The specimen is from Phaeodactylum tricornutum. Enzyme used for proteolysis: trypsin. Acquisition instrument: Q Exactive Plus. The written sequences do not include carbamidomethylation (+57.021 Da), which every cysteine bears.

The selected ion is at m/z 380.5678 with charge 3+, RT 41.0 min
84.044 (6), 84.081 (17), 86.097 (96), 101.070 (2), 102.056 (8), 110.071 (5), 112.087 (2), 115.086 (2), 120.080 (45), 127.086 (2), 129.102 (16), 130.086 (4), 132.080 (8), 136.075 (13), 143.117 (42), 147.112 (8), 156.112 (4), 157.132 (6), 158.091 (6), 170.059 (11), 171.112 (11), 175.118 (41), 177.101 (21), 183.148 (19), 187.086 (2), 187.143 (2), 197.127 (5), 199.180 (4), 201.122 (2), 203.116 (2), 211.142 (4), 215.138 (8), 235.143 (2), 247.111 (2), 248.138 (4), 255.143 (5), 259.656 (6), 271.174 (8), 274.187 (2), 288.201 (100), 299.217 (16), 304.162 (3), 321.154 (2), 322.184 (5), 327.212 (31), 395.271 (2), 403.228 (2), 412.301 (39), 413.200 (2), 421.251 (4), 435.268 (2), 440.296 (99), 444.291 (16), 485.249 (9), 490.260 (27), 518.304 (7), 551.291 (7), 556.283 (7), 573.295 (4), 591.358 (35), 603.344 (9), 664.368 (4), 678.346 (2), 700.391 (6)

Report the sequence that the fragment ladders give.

In neutral form, the 3+ precursor at m/z 380.5678 has a mass of 1138.682 Da.

From a start of water plus a proton (19.018), the y ions read from the C-terminal end:
y1 175.118: +156.100 = R
y2 288.201: +113.083 = L/I
y3 403.228: +115.027 = D
y4 490.260: +87.032 = S
y5 603.344: +113.084 = L/I
y6 700.391: +97.047 = P
From the last y ion to the whole peptide (MH+): 439.30 = a stretch that the mass alone does not identify

b series, read from the N-terminus, starting from a proton (1.007):
b 327.212: +326.205 = a stretch that the mass alone does not identify
b 440.296: +113.084 = L/I

What the steps support is [326.205]LPLSDLR; they leave the rest open. Leu and Ile weigh the same, so both are written L.

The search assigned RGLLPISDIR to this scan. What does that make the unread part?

RGL accounts for the 326.205 gap (calc. 326.207).
The peptide's calculated mass is 1138.682 Da.

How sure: 0.99
Assigned peaks:
175.12	y1
288.20	y2
403.23	y3
490.26	y4
603.34	y5
700.39	y6
327.21	b3
440.30	b4
158.09	y1-NH3
271.17	y2-NH3
299.22	a3
412.30	a4
143.12	int(GL-CO)
171.11	int(GL)
183.15	int(LP-CO)
201.12	int(IS)
211.14	int(LP)
413.20	int(PISD)
86.10	immonium L/I
112.09	immonium R-NH3